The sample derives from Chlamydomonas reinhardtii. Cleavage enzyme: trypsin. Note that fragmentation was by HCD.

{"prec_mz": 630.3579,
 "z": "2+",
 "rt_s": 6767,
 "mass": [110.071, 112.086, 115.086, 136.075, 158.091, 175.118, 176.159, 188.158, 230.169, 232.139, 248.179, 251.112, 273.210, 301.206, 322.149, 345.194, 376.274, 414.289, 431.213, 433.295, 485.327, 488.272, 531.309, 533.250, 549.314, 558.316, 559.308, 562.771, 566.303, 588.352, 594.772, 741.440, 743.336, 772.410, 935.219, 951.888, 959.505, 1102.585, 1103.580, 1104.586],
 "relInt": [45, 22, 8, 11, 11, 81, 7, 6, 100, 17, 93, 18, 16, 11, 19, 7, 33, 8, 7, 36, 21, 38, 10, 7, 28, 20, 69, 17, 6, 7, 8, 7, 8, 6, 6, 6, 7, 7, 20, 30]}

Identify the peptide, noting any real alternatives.
  (tmt)-ALAQQC(cam)LAR, secure

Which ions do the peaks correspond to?
Imm-R-NH3 (112.086); y1-NH3 (158.091); y1 (175.118); cleaved tag (230.169); a1 (273.210); b1 (301.206); b2 (414.289); b3 (485.327); b5 (741.440); y8 (959.505)